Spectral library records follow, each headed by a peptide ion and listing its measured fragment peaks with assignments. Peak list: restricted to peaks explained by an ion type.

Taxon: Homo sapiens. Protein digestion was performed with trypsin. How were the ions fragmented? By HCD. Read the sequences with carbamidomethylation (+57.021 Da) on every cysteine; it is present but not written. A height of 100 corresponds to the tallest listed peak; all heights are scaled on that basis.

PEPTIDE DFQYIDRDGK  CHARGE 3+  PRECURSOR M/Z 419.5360
120.082	36	immonium F
129.103	10	y1-H2O
130.087	4	y1-NH3
136.076	20	immonium Y
147.114	5	y1
186.124	4	y2-H2O
204.135	27	y2
235.109	100	a2
238.137	2	y4^2
245.093	6	b2-H2O
263.103	8	b2
264.135	8	internal QY-CO
276.136	4	internal FQ
292.130	2	internal QY
295.650	4	y5^2
319.163	2	y3
352.192	10	y6^2
391.162	2	b3
433.724	18	y7^2
475.265	11	y4
488.748	31	y8-H2O^2
489.243	52	y8-NH3^2
497.755	5	y8^2
500.249	5	internal IDRD
572.283	8	y5-H2O
573.269	7	y5-NH3
590.292	33	y5
685.366	5	y6-H2O
686.357	4	y6-NH3
703.377	35	y6
866.441	8	y7
Confidence in the match: 99%

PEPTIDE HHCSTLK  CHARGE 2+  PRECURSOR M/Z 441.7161
110.071	100	immonium H
129.102	80	y1-H2O
130.086	68	y1-NH3
147.113	77	y1
242.187	5	y2-H2O
247.131	18	a2
248.071	6	internal CS
252.593	8	b4-H2O^2
260.197	23	y2
261.598	8	b4^2
275.126	82	b2
298.098	36	internal HC
303.116	15	b5-H2O^2
331.108	16	internal CST-H2O
349.119	12	internal CST
361.246	6	y3
373.187	29	y6^2
385.129	7	internal HCS
417.146	12	b3-H2O
435.156	13	b3
448.277	15	y4
486.177	15	internal HCST
504.178	8	b4-H2O
522.188	9	b4
595.241	7	a5
605.226	38	b5-H2O
608.308	46	y5
623.237	21	b5
708.326	10	a6
718.311	8	b6-H2O
736.322	8	b6
745.368	52	y6
Confidence in the match: 99%

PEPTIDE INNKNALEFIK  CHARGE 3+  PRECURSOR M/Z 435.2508
120.081	39	immonium F
129.102	76	y1-H2O
130.086	51	y1-NH3
147.113	81	y1
211.107	11	b2-NH3
228.134	18	b2
229.093	18	internal NN
249.123	11	internal EF-CO
260.196	53	y2
277.118	25	internal EF
314.181	17	a3
357.186	10	internal NNK
390.201	18	internal LEF
407.265	64	y3
428.216	12	internal NALE
471.228	9	internal NNKN
481.786	18	y8^2
518.296	37	y4-H2O
530.297	18	y9-NH3^2
536.307	97	y4
538.808	27	y9^2
567.291	11	b5-NH3
584.313	16	b5
587.317	72	y10-NH3^2
595.829	86	y10^2
627.355	11	a6
638.324	25	b6-NH3
649.390	56	y5
655.351	41	b6
720.428	54	y6
817.443	21	y7-NH3
834.470	100	y7
962.563	27	y8
Confidence in the match: 99%